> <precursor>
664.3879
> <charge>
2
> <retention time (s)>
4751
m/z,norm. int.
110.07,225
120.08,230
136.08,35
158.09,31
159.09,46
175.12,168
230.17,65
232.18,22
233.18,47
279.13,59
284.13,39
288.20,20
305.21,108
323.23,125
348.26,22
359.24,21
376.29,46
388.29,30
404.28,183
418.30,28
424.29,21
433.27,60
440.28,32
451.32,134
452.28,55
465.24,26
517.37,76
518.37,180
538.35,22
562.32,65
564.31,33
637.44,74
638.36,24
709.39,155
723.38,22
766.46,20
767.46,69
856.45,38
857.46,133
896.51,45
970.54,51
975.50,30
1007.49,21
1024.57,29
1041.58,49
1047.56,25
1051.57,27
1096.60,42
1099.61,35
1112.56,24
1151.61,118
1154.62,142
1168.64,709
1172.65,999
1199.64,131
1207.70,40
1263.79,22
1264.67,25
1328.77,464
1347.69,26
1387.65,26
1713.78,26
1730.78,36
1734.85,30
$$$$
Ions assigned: 120.08 imm F; 158.09 y(1)-NH3; 175.12 y(1); 288.20 y(2); 305.21 tag ion; 359.24 y(3); 433.27 b(1); 562.32 b(2); 709.39 b(3); 766.46 y(6); 856.45 b(4)
Candidate: (tmtpro)-QEFFIALR - very likely
Modifications: a TMTpro tag on the N-terminus
Chemical formula: C57[13C]7H99N13[15N]2O15
Precursor error: -0.6 ppm
Explained intensity: 15%
Bonds covered: 7 of 7
Taxon: Rattus norvegicus
Measured neutral mass: 1326.761 Da

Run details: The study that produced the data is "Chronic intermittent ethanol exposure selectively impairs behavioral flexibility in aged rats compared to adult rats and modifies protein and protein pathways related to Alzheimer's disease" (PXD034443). Sample source (organism): Rattus norvegicus. Sample conditions: material: hippocampus; time: aged (70 weeks old at start); tmt mix: ethanol gavage and water gavage rats; fraction: 12. Proteolysis: trypsin. Spectrometer: Q Exactive HF.